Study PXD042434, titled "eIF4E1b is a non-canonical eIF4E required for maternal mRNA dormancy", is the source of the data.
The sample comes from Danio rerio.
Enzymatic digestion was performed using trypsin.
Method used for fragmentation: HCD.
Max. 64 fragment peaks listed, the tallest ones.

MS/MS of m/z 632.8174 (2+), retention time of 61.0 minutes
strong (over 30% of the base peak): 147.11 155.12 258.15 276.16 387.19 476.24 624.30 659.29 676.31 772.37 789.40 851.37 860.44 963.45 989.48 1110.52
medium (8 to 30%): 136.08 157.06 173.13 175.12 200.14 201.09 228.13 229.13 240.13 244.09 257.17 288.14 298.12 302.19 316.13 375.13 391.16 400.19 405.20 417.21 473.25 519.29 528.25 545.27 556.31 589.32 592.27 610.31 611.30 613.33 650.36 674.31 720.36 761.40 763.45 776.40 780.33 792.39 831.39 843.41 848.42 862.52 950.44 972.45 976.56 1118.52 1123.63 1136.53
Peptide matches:
#1 [Delta:H(2)C(2)]-KFDQMLAEEK (prob. 90%)
PTMs: an acetaldehyde adduct on the N-terminus; Theoretical neutral mass: 1263.6169 Da; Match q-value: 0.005
Labelled peaks:
* 147.11 = y1 +K
* 276.16 = y2 +E
* 405.20 = y3 +E
* 476.24 = y4 +A
* 589.32 = y5 +L
* 720.36 = y6 +M
* 848.42 = y7 +Q
* 963.45 = y8 +D
* 1110.52 = y9 +F
* 155.12 = b1 +[Delta:H(2)C(2)]-K
* 302.19 = b2 +F
* 417.21 = b3 +D
* 545.27 = b4 +Q
* 676.31 = b5 +M
* 789.40 = b6 +L
* 860.44 = b7 +A
* 989.48 = b8 +E
* 1118.52 = b9 +E
* 258.15 = y2-H2O
* 387.19 = y3-H2O
* 831.39 = y7-NH3
* 400.19 = b3-NH3
* 528.25 = b4-NH3
* 659.29 = b5-NH3
* 772.37 = b6-NH3
* 843.41 = b7-NH3
* 972.45 = b8-NH3
* 761.40 = a6
* 624.30 = prec-NH3++
* 201.09 = int AE
* 244.09 = int DQ
* 375.13 = int DQM
* 391.16 = int FDQ